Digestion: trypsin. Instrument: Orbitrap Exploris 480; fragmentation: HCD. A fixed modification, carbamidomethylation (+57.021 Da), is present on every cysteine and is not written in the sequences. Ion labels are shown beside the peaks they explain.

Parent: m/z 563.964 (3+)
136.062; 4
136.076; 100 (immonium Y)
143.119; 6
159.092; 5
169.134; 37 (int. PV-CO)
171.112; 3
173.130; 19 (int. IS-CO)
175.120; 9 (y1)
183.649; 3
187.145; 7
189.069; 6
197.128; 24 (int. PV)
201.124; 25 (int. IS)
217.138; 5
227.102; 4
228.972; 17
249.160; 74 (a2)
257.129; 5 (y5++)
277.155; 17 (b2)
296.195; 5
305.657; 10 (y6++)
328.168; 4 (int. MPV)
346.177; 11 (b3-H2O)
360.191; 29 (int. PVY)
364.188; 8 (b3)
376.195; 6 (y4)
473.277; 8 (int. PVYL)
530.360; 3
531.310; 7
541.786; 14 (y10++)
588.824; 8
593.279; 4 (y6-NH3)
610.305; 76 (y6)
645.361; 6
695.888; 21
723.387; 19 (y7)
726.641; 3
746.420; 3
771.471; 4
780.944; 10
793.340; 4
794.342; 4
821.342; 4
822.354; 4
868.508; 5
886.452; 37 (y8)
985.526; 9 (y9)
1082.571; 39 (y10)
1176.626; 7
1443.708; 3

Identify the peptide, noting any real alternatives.
  YISLMPVYLPHSGGR (prob. 0.99)

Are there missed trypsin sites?
Zero missed sites.

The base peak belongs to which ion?
The identity of the m/z 136.076 peak is immonium Y: the immonium ion of tyrosine.

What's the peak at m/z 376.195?
m/z: 376.195 | Ion: y4 | Description: the last 4 residues (SGGR), charge 1+